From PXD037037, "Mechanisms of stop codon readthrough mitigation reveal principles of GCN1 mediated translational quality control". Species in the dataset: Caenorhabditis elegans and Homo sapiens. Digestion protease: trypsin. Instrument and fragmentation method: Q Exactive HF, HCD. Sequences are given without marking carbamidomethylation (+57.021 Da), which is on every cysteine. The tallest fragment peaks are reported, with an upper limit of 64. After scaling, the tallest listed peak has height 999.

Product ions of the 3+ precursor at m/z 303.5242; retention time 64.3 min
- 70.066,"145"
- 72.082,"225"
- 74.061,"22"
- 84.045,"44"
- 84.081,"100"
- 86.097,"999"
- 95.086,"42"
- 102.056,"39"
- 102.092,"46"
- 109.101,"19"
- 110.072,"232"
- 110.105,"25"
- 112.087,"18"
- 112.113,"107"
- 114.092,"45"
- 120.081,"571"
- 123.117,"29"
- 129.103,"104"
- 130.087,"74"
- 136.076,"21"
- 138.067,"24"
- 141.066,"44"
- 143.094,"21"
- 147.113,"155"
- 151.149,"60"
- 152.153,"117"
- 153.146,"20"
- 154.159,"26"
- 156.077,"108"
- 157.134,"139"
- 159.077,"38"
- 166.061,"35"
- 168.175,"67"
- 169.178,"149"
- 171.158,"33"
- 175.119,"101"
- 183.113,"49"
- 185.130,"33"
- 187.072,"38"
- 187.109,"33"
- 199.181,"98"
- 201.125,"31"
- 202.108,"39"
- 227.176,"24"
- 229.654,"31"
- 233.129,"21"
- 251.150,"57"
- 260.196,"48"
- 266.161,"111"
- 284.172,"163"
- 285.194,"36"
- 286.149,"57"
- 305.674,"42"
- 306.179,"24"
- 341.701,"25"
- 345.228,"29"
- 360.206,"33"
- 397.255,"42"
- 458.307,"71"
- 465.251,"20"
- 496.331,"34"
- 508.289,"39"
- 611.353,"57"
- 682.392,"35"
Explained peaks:
| m/z | ion |
|---|---|
| 147.113 | y1 |
| 74.061 | y1(2+) |
| 284.172 | y2 |
| 397.255 | y3 |
| 496.331 | y4 |
| 611.353 | y5 |
| 306.179 | y5(2+) |
| 682.392 | y6 |
| 341.701 | y6(2+) |
| 227.176 | b2 |
| 129.103 | y1-H2O |
| 130.087 | y1-NH3 |
| 266.161 | y2-H2O |
| 199.181 | a2 |
| 157.134 | internal LA-CO |
| 159.077 | internal AD-CO |
| 185.130 | internal LA |
| 187.072 | internal AD |
| 251.150 | internal IH |
| 465.251 | internal DVIH |
| 72.082 | imm V |
| 84.081 | imm K-NH3 |
| 86.097 | imm L/I |
| 110.072 | imm H |
Top hit: LLADVIHK, probability 99%
Mods: none | Molecular formula: C42H73N11O11 | Monoisotopic mass: 907.5491 Da | Precursor error: +1.8 ppm | Intensity explained: 53% | Backbone bonds with an ion: 6 of 7 | Protein: Transcriptional regulator ATRX homolog (xnp-1, Q9U7E0) | Taxon: Caenorhabditis elegans | Observed mass: 907.551 Da